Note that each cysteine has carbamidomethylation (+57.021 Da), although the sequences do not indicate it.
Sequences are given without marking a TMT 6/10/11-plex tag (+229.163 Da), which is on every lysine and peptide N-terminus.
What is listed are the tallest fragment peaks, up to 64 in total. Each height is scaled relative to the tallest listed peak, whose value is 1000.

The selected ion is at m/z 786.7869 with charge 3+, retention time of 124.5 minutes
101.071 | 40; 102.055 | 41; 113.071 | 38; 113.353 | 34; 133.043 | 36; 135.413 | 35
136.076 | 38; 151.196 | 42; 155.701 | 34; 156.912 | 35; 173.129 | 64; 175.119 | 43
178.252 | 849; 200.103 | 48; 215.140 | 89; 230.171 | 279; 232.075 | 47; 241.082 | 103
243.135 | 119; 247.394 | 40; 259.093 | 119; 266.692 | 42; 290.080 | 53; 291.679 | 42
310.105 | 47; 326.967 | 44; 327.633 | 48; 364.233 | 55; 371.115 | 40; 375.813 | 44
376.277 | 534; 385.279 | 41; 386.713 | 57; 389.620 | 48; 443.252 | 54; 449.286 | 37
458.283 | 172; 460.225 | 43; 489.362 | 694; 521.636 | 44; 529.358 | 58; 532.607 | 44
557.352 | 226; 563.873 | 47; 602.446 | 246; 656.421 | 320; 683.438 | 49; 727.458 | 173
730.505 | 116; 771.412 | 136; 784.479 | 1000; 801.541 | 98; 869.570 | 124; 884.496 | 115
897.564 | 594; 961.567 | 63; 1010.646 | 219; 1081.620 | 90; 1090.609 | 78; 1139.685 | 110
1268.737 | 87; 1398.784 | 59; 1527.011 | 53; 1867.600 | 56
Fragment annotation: y1 +K 376.277 | y2 +L 489.362 | y3 +I 602.446 | y4 +Q 730.505 | y5 +A 801.541 | y6 +C 961.567 | y7 +E 1090.609 | b2 +VE 458.283 | b3 +V 557.352 | b4 +V 656.421 | b5 +A 727.458 | b6 +G 784.479 | b7 +I 897.564 | b8 +L 1010.646 | b9 +E 1139.685 | b10 +E 1268.737 | a3 529.358 | a7 869.570 | int AQ 200.103 | int LE-CO 215.140 | int CA 232.075 | int EE-H2O 241.082 | int LE 243.135 | int EE 259.093 | int EC 290.080 | Q immonium 101.071 | E immonium 102.055 | C(cam) immonium 133.043 | cleaved tag 230.171
Peptide candidates:
* VEVVAGILEEECAQILK (prob. 0.99)
Formula: C99[13C]8H182N22[15N]2O32S
Calculated monoisotopic mass: 2357.3282 Da
Intensity explained: 69%
Backbone bonds with an ion: 15 of 16
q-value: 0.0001
Species: Desulfitobacterium hafniense
Precursor neutral mass: 2357.339 Da
Order not shown by the fragments: V1-E2

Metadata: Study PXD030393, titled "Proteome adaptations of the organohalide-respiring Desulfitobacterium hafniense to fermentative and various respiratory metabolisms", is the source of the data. Sampled organism(s): Desulfitobacterium hafniense DCB-2. Cell pellets sonicated, SDS-solubilised, FASP digestion with Lys-C/trypsin, TMT10plex labelling, pooled, OFF-Gel fractionation into 12 fractions; nano RP C18 LC on Orbitrap Fusion Lumos, top-speed DDA with HCD. The sample: strain: DCB-2; material: cells; extract: OFF-Gel peptide fraction; fraction: 01. Cleaved with trypsin. Fragmentation by HCD; spectra measured on Orbitrap Fusion Lumos.